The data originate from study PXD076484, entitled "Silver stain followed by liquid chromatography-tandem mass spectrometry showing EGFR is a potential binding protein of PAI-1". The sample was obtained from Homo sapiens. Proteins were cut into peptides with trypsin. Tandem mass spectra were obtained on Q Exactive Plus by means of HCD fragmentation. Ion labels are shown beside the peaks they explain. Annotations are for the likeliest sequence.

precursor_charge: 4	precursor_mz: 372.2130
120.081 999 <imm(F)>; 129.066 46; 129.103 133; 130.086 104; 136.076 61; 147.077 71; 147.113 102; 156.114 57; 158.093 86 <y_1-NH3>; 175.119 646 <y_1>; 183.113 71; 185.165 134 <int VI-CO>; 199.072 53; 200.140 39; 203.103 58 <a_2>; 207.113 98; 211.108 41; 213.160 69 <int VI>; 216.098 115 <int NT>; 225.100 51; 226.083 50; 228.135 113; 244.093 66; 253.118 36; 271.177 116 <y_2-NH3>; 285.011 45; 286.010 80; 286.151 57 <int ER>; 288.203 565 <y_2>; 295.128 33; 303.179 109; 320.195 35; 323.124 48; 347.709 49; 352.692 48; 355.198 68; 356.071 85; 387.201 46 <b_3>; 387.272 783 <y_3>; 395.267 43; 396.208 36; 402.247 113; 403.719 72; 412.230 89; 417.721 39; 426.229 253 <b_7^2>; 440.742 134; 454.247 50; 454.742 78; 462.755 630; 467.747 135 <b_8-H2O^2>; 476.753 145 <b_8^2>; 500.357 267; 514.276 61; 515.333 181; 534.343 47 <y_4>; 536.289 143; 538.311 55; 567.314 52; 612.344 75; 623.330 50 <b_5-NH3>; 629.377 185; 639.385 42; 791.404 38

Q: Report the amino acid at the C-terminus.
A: Arginine, written R.

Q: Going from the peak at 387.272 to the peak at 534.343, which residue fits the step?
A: The separation is 147.071, consistent with phenylalanine (F) at residue mass 147.068.

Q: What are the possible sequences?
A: TERPRPNTFVIR - very high